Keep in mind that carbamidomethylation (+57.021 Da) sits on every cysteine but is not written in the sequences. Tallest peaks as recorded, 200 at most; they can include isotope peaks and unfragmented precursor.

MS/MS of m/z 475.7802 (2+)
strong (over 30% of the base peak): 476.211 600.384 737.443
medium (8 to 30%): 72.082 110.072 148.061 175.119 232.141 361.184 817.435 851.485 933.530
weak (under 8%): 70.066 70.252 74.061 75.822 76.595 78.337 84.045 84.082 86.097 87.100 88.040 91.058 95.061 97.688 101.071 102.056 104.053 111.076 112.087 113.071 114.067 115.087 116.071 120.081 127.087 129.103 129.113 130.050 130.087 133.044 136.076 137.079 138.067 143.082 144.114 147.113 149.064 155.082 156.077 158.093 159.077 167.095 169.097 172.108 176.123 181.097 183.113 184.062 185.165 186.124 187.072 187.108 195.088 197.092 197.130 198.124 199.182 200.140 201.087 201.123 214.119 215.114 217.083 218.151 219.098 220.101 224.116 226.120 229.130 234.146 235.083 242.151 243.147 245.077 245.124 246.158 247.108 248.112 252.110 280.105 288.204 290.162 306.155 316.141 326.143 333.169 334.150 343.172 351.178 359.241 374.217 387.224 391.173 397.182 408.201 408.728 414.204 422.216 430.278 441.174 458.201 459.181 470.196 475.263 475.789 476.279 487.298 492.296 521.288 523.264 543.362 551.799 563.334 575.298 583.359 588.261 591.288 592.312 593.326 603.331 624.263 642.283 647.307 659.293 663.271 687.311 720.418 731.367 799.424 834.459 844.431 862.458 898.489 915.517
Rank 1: VNHGIALAR (secure, 99%)
PTMs: none
Matched intensity: 38%
Bonds covered: 8 of 8
From protein: Phospho-2-dehydro-3-deoxyheptonate aldolase (aroH, A0A7H8UHS4)
Species: Enterobacter cloacae
Peak identities: 737.44 [y7] | 600.38 [y6] | 110.07 [imm H] | 175.12 [y1] | 851.49 [y8] | 72.08 [imm V] | 430.28 [y4] | 834.46 [y8-NH3] | 543.36 [y5] | 86.10 [imm L/I] | 351.18 [b3] | 334.15 [b3-NH3] | 252.11 [NH internal] | 158.09 [y1-NH3] | 359.24 [y3] | 197.09 [b2-NH3] | 195.09 [HG internal] | 333.17 [b3-H2O] | 112.09 [imm R-NH3] | 391.17 [b4-NH3] | 422.22 [NHGI internal] | 408.20 [b4] | 246.16 [y2] | 229.13 [y2-NH3] | 214.12 [b2] | 575.30 [b6-NH3] | 242.15 [GIA internal] | 186.12 [a2] | 583.36 [y6-NH3] | 720.42 [y7-NH3] | 111.08 [imm H M+1] | 521.29 [b5] | 176.12 [y1 M+1] | 224.12 [NH-CO internal] | 87.10 [imm L/I M+1] | 167.10 [HG-CO internal] | 129.11 [imm R]

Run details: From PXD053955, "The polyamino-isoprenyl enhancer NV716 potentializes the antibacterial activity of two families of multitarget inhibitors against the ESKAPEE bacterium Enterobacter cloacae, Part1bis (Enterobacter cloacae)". The origin of the sample is Enterobacter cloacae. Sample conditions: strain: ATCC 23355; material: cell lysate; extract: streptavidin enrichment of click-labelled proteins. The proteins were cleaved with trypsin. Instrument of acquisition: Q Exactive Plus. Multiply charged fragments may be listed at their singly charged m/z, since the data were charge-deconvoluted.